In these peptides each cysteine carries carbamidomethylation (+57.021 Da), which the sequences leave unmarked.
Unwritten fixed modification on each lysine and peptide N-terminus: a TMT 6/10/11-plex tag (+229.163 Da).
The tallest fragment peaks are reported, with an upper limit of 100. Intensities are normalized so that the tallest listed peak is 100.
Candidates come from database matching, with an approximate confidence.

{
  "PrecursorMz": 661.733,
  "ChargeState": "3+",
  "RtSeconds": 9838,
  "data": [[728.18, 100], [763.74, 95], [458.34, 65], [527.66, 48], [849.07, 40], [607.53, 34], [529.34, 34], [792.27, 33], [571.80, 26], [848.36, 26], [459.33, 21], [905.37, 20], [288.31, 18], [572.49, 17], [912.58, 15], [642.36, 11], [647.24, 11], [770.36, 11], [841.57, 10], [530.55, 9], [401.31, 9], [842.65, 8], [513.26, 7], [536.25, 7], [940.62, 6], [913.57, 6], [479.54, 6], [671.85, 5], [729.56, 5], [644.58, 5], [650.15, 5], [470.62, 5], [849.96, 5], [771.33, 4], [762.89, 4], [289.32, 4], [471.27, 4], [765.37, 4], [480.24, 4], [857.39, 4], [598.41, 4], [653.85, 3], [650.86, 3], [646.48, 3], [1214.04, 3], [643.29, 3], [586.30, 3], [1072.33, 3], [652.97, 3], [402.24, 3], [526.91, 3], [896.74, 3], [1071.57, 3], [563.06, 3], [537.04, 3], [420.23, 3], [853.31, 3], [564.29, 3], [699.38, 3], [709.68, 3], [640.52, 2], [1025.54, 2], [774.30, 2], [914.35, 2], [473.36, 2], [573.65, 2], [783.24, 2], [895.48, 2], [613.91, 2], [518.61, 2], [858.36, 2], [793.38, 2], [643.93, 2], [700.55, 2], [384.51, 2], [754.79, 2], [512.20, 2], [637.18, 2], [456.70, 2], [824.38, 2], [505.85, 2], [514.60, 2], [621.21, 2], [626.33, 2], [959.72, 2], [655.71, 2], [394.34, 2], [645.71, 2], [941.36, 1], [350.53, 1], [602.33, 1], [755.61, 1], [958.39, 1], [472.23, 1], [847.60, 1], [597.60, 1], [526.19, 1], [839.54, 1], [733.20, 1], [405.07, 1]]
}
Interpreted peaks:
y(2) +LR	288.31
y(3) +I	401.31
y(4) +G	458.34
y(5) +A	529.34
y(6) +L	642.36
y(7) +Q	770.36
y(8) +A	841.57
y(9) +A	912.58
b(4)	586.30
b(9)	1071.57
b(10)^2 +A	571.80
b(11)^2 +A	607.53
b(13)^2 +QL	728.18
b(14)^2 +A	763.74
b(15)^2 +G	792.27
b(16)^2 +I	848.36
b(17)^2 +L	905.37
b(8)-H2O	940.62
b(9)-H2O^2	527.66
y(3) isotope	402.24
y(4) isotope	459.33
y(6) isotope	643.29
y(7) isotope	771.33
y(9) isotope	913.57
Sequence: PSTALSATIAAQLAGILR, 99%
Mods: only the fixed ones
Theoretical neutral mass: 1982.1727 Da
Explained intensity: 68%
Protein's organism: Paratrimastix pyriformis
Residues the ladder does not order: P1-A4, L5-I9

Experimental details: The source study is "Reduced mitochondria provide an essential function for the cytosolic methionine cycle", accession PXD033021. The sample originates from Paratrimastix pyriformis. Experimental condition: material: cells; tmt channels: differential centrifugation subcellular fractions (LOPIT). The protease here was trypsin. Data were collected with CID fragmentation on Orbitrap Fusion. Expect fragment mass errors of up to 0.5 m/z.